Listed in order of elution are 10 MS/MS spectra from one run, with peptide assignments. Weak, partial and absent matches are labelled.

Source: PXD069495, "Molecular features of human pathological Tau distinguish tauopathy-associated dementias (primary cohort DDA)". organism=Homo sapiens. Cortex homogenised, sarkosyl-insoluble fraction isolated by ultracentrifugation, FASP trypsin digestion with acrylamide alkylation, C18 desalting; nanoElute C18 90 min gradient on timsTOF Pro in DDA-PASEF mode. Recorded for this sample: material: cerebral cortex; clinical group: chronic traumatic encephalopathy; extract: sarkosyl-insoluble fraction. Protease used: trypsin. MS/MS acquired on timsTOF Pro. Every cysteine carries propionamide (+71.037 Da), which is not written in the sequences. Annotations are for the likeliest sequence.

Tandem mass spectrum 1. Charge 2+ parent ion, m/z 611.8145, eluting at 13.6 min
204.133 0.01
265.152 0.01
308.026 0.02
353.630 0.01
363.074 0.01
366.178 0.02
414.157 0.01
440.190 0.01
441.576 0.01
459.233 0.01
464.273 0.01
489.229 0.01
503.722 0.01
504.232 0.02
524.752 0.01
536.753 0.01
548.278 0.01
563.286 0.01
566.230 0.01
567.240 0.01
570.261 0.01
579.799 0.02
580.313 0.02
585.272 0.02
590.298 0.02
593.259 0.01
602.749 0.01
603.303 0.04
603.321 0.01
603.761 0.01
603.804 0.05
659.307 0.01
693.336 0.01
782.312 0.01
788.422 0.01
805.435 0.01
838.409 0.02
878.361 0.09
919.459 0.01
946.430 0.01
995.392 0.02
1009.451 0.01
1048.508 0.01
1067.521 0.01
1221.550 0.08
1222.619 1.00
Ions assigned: {"y5": 563.286, "y7": 838.409, "b8": 919.459, "b9": 1048.508, "b9^2+": 524.752, "precursor-NH3^2+": 603.303, "precursor": 1222.619, "precursor-NH3^2+ M+1": 603.804}
Leading candidate: REVFQTASER
Reliability: low, 60%
Other possibilities: something unlisted (low, 40%)

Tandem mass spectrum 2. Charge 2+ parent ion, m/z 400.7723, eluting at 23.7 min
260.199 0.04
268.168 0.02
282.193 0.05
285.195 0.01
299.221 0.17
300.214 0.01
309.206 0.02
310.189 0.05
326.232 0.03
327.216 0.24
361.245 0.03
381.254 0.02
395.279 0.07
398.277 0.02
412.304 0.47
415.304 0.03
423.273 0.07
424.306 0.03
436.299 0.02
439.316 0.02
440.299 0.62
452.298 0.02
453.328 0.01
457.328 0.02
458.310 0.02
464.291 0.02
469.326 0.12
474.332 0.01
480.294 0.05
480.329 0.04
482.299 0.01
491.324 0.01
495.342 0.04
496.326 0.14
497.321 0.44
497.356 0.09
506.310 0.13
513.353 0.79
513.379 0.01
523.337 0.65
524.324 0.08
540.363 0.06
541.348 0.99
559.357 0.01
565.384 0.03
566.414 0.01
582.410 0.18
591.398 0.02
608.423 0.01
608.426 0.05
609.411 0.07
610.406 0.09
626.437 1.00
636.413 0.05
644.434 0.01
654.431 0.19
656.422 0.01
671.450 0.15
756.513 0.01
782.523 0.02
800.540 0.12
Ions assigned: {"y2": 260.199, "y3": 361.245, "y4": 474.332, "y6": 644.434, "b3": 327.216, "b4": 440.299, "b5": 541.348, "b6": 654.431, "b3-H2O": 309.206, "b3-NH3": 310.189, "b4-NH3": 423.273, "b5-H2O": 523.337, "b5-NH3": 524.324, "b6-H2O": 636.413, "a3": 299.221, "a4": 412.304, "a5": 513.353, "a6": 626.437, "precursor": 800.540}
Leading candidate: RGILTLK
Reliability: medium, 75%
Other possibilities: something unlisted (very low, 25%)

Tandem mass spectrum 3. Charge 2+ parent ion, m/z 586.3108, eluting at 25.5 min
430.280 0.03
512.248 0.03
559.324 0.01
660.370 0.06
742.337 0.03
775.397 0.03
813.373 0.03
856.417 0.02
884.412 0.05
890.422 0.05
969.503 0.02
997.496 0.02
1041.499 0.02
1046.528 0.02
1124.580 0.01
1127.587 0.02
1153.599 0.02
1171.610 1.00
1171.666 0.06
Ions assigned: no assignments
Leading candidate: unknown

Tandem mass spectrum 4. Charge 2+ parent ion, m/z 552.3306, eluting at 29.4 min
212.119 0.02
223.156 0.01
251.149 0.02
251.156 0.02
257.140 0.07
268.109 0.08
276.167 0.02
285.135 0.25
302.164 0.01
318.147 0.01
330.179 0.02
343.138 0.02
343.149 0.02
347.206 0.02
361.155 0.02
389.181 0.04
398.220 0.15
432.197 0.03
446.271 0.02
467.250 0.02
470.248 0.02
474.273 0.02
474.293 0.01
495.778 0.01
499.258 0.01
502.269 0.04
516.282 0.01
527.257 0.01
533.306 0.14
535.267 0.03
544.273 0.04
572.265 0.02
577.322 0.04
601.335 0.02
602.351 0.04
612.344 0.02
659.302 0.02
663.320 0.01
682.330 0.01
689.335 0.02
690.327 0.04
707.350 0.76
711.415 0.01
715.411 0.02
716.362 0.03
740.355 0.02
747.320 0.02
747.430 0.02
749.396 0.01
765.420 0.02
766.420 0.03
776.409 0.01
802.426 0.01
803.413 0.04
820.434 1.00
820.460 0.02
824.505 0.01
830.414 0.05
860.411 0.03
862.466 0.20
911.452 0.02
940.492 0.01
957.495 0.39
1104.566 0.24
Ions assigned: {"y4": 474.293, "y6": 602.351, "y7": 765.420, "y8": 862.466, "b6-H2O": 612.344, "b8-H2O": 824.505}
Leading candidate: LKPYGALVDK
Reliability: fairly high, 90%
Apparently also in the isolation window: FHLCSVATR [z=2] - y2 276.167, b2 285.135, y3 347.206, b3 398.220, y4 446.271, y5 533.306, b4 572.265, y6 707.350, y7 820.434, y8 957.495

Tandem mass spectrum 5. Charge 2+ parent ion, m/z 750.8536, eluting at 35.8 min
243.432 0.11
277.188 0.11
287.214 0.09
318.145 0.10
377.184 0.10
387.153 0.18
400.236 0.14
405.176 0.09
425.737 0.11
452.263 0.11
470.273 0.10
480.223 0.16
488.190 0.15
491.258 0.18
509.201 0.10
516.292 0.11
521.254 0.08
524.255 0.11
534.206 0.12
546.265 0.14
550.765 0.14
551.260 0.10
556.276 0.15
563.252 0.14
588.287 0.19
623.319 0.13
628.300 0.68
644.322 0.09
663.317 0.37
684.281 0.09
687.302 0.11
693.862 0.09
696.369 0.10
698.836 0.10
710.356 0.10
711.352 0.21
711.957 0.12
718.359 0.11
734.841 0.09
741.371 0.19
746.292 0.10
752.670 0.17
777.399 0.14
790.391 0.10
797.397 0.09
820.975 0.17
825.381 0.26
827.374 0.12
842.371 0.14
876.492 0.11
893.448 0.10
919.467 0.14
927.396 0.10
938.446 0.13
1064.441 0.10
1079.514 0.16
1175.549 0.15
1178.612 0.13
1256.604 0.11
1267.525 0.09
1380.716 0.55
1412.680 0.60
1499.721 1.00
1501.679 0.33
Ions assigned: {"y5": 623.319, "y6": 710.356, "y7": 825.381, "y8": 938.446, "y9^2+": 551.260, "y11^2+": 628.300, "b6": 563.252, "y12-NH3^2+": 663.317}
Leading candidate: ASSPGYIDSPTYSR
Reliability: fairly high, 85%
Other possibilities: something unlisted (very low, 15%)

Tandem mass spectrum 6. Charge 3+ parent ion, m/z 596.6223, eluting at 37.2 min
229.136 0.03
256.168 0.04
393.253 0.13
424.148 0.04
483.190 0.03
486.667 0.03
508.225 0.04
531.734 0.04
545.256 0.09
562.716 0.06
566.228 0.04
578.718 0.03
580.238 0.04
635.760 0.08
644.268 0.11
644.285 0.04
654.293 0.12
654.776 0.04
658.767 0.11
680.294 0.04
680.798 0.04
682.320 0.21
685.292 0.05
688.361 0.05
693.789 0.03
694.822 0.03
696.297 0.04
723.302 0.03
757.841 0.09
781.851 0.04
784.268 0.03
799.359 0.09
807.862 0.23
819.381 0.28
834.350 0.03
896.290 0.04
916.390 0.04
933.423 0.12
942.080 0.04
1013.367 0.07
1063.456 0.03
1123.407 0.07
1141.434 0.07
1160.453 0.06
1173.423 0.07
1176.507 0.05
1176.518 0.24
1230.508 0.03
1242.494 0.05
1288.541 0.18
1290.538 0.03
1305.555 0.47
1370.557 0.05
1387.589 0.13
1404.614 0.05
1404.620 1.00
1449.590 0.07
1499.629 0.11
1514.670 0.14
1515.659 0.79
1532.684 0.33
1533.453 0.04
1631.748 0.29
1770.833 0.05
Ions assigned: no assignments
Leading candidate: none found

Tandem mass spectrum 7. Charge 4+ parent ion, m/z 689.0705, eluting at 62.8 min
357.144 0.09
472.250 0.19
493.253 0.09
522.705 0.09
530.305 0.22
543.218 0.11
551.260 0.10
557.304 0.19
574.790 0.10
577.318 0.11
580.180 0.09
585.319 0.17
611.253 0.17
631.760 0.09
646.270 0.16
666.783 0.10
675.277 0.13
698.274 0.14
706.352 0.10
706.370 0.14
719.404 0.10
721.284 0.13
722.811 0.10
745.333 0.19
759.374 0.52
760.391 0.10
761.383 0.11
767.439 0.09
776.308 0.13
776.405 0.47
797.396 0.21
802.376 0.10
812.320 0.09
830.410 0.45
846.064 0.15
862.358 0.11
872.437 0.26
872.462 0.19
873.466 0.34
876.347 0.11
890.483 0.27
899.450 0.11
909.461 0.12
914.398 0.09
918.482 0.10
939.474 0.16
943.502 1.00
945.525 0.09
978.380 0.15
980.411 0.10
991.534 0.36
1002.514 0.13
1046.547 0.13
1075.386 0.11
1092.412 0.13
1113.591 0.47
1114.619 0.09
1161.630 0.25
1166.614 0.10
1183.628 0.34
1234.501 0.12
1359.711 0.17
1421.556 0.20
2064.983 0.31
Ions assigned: no assignments
Leading candidate: no confident match

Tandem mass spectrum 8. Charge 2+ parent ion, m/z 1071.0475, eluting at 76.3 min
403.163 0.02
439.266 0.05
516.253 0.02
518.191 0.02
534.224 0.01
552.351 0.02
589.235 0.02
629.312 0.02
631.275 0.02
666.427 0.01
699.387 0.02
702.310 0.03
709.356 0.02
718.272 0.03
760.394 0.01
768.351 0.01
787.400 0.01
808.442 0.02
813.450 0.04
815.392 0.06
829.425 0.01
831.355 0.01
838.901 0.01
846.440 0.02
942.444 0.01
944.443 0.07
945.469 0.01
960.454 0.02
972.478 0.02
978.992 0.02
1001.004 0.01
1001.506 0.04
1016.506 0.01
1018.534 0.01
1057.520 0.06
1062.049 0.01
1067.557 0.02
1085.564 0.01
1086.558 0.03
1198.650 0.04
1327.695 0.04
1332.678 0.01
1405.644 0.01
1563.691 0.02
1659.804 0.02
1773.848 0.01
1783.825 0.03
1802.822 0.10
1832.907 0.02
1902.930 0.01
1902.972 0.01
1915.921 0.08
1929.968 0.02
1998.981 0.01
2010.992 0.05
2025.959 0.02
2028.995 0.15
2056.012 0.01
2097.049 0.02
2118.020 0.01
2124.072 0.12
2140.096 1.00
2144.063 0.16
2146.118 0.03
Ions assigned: no assignments
Leading candidate: no confident match

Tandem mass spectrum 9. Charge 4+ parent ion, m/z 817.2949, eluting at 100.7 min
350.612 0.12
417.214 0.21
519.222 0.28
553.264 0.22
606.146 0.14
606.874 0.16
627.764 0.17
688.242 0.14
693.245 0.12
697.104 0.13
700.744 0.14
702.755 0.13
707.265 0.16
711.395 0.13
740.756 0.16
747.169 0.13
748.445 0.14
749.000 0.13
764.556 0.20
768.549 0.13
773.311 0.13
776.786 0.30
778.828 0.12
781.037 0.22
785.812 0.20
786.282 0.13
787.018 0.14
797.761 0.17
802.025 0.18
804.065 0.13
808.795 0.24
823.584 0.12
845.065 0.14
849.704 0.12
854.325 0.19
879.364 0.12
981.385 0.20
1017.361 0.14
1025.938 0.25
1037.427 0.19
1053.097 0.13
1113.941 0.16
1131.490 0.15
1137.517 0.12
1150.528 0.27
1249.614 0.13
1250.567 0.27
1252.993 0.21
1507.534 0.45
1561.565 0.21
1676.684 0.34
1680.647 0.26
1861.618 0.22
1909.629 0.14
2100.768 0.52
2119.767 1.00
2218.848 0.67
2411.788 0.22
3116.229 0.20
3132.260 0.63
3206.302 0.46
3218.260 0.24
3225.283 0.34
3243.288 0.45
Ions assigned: no assignments
Leading candidate: unassigned

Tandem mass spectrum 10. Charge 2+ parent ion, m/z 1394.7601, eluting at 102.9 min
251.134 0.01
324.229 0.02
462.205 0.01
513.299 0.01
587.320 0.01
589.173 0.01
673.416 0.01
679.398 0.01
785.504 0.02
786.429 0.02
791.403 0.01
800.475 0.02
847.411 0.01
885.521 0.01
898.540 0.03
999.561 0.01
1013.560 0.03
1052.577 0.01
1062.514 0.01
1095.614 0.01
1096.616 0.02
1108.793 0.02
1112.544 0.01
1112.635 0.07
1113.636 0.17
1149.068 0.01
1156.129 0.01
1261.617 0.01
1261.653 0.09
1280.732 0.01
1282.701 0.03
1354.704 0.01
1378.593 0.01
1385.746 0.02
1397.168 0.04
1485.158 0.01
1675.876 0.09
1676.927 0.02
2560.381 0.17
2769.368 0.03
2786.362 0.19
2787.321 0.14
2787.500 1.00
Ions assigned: no assignments
Leading candidate: not identified